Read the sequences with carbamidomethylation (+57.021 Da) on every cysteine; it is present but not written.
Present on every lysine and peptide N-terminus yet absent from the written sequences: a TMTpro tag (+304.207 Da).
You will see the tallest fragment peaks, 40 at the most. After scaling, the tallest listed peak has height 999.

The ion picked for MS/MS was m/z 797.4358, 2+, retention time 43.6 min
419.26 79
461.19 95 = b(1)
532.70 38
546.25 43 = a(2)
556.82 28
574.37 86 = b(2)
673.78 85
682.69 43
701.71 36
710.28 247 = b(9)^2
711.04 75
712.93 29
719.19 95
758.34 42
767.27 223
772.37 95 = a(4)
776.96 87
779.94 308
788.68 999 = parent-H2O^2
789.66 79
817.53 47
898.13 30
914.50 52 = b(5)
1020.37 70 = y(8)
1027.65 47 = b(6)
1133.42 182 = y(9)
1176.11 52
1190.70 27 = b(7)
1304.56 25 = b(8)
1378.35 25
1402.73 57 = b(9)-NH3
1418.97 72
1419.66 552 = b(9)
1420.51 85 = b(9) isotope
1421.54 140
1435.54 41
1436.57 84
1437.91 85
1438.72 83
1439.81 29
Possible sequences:
#1 RLPENLYNDR | 0.99
Formula: C63[13C]7H113N19[15N]2O21 | Calculated mass: 1592.8595 Da | Mass error: -1.6 ppm | Matched intensity: 58% | Cleavages seen: 7 of 9 | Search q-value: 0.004 | Organism: Homo sapiens | Precursor neutral mass: 1592.857 Da

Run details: Material from Homo sapiens was analysed. The proteins were cleaved with trypsin. For these measurements the instrument was Orbitrap Fusion Lumos and fragmentation was done by CID. Low-resolution MS/MS; allow 0.5 m/z on fragment masses.